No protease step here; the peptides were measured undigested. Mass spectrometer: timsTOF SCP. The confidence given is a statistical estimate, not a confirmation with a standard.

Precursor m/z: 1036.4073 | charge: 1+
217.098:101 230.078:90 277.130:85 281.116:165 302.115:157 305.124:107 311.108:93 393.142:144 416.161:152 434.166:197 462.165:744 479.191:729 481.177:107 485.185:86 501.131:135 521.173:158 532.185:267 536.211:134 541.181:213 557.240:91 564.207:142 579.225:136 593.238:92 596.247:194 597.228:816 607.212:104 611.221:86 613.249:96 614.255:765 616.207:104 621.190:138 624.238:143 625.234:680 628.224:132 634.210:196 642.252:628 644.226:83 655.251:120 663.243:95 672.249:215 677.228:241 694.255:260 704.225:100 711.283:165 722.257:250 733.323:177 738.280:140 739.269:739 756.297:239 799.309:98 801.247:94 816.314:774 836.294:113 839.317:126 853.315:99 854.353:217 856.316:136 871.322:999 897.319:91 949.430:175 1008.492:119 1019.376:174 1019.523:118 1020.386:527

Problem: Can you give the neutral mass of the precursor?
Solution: The neutral mass is 1035.400 Da, from (m/z − 1.00728) × 1.

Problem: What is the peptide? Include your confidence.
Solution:
1) YGSGNYNDF, 99%

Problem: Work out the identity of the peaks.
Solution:
y2+	281.116
y7+	816.314
b5+	479.191
b6+	642.252
b7+	756.297
b8+	871.322
y6-H2O+	711.283
y8-NH3+	856.316
b5-NH3+	462.165
b6-H2O+	624.238
b6-NH3+	625.234
b7-H2O+	738.280
b7-NH3+	739.269
b8-H2O+	853.315
a6+	614.255
parent-NH3+	1019.376
ND internal	230.078
YND internal	393.142

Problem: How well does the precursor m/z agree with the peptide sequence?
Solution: The calculated m/z is 1036.4007, so the error is +6.4 ppm.